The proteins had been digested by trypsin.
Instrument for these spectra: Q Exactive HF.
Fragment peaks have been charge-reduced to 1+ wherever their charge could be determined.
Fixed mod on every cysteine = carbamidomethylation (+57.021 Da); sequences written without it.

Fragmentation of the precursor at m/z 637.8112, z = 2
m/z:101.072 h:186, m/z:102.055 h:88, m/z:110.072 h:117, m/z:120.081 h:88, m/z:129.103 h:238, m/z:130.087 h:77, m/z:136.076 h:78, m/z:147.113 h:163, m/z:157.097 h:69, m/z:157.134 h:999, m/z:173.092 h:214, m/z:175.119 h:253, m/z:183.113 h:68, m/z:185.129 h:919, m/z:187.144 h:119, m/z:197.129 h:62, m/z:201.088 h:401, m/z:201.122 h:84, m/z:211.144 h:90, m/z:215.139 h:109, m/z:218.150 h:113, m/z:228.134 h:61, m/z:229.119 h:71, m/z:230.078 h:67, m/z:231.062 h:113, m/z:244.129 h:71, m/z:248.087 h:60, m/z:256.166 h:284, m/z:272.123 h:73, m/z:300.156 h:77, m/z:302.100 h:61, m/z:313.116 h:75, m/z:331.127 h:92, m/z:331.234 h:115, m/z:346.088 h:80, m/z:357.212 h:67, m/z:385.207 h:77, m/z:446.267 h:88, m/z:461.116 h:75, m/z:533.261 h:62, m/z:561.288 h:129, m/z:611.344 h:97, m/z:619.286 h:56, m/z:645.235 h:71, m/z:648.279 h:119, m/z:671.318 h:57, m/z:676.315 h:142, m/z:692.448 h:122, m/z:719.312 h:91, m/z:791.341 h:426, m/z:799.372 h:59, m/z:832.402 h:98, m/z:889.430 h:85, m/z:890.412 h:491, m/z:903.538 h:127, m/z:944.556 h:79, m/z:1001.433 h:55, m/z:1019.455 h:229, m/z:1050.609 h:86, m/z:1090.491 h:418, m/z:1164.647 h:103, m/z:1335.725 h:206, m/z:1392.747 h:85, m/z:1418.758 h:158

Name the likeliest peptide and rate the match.
- ALAEVDDDDLAK (confident, 99%)

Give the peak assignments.
102.055 immonium E | 129.103 y1-H2O | 130.087 y1-NH3 | 147.113 y1 | 157.134 a2 | 173.092 AE-CO internal | 185.129 b2 | 201.088 AE internal | 201.122 y2-NH3 | 218.150 y2 | 229.119 EV internal | 231.062 DD internal | 256.166 b3 | 300.156 AEV internal | 331.234 y3 | 346.088 DDD internal | 357.212 a4 | 385.207 b4 | 461.116 DDDD internal | 561.288 y5 | 676.315 y6 | 791.341 y7 | 890.412 y8 | 1019.455 y9 | 1090.491 y10